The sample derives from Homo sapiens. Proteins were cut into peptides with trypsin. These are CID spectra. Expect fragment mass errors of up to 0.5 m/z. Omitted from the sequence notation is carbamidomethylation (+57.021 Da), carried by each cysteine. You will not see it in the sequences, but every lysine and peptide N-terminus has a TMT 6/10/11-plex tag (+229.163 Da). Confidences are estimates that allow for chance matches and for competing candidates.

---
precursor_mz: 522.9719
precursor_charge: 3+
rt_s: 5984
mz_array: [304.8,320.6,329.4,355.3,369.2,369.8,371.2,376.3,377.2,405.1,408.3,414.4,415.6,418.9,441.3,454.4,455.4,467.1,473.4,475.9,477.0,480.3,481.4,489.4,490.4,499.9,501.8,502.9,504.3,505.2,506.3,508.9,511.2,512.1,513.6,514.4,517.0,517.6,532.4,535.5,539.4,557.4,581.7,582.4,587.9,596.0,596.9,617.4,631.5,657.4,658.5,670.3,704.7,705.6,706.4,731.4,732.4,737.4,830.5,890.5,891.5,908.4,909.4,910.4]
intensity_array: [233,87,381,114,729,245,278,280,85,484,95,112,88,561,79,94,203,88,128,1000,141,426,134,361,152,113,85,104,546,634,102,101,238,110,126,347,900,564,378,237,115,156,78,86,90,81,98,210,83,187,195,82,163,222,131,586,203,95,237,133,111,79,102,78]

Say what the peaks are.
405.1 [y3 +VMR], 504.3 [y4 +V], 617.4 [y5 +L], 731.4 [y6 +N], 830.5 [y7 +V], 304.8 [b3(2+) +LHQ], 737.4 [b4 +E], 369.2 [b4(2+)], 418.9 [b5(2+) +V], 475.9 [b6(2+) +N], 532.4 [b7(2+) +L], 581.7 [b8(2+) +V], 631.5 [b9(2+) +V], 480.3 [b2 or y8(2+)], 517.0 [precursor-H2O(3+)], 732.4 [y6+i]

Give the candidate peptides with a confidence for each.
LHQEVNLVVMR, almost certain, 99%

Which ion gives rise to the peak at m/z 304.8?
The peak at m/z 304.8 belongs to b3(2+), i.e. the first 3 residues (LHQ), charge 2+.

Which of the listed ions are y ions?
y3, y4, y5, y6 and y7.